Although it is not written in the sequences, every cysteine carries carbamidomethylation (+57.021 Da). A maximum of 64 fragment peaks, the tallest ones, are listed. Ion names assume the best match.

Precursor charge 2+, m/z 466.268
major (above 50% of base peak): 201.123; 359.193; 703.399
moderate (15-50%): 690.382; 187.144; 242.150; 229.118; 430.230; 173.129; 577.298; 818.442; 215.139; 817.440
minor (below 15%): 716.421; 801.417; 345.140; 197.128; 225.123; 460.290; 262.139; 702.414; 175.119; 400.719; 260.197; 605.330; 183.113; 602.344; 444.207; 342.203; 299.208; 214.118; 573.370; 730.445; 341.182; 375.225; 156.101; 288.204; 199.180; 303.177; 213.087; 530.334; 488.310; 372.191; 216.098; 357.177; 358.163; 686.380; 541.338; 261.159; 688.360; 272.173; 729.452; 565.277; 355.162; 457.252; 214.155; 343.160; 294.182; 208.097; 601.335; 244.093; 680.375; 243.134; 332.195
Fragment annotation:
  605.330 y5
  214.118 b3
  541.338 y5-CH4SO
Likeliest peptide: VGGIPTIM[Oxidation]K
Estimated probability: 0.55
Could also be: TIADLEIR picked at isotope +1 [0.05]
More than one sequence is compatible with the scan.
Observed mass: 930.521 Da

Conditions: The biological material was derived from Aquifex aeolicus. Experimental condition: strain: VF5; material: cells; medium: SME mineral medium with thiosulfate under H2/CO2; time: late exponential phase; extract: total protein extract (5% SDS), S-Trap digestion. Digestion enzyme: trypsin. Spectra were recorded on Q Exactive using HCD fragmentation.